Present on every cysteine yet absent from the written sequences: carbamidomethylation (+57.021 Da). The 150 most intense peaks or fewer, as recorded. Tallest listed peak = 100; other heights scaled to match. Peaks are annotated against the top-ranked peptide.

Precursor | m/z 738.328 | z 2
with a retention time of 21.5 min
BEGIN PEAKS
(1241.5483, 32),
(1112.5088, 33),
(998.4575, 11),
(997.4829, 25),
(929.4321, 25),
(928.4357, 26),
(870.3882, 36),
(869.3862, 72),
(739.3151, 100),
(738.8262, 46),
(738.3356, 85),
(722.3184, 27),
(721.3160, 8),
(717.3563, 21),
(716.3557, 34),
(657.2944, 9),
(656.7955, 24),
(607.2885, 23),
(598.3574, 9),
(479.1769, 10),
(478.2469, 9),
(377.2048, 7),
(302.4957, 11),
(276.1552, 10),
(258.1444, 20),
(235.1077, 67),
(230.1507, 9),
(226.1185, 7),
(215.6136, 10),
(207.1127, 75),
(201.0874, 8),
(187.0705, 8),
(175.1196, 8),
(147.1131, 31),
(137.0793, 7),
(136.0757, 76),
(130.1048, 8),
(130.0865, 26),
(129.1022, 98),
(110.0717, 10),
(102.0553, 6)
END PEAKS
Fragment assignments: 147.1131 -> y1 +K, 276.1552 -> y2 +E, 377.2048 -> y3 +T, 478.2469 -> y4 +T, 607.2885 -> y5 +E, 722.3184 -> y6 +N[+0.9840], 869.3862 -> y7 +F, 997.4829 -> y8 +K, 1112.5088 -> y9 +D, 1241.5483 -> y10 +E, 656.7955 -> y11 2+ +A, 235.1077 -> b2 +YA, 479.1769 -> b4 +ED, 129.1022 -> y1-H2O, 130.0865 -> y1-NH3, 258.1444 -> y2-H2O, 207.1127 -> a2, 201.0874 -> int. AE, 102.0553 -> imm(E), 136.0757 -> imm(Y), 130.1048 -> y1-H2O isotope, 137.0793 -> imm(Y) isotope, 657.2944 -> y11 2+ isotope, 870.3882 -> y7 isotope
Top candidate: YAEDKFN[+0.9840]ETTEK [near certain]
Formula: C64H94N14O26; Cleavages seen: 11 of 11; Source protein: Afamin (AFM, P43652); Location: 396-407; Taxon: Homo sapiens; Residues whose order the peaks leave open: none

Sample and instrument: Species of origin: Homo sapiens. The peptides result from digestion with trypsin. Mass spectrometer used: Q Exactive HF.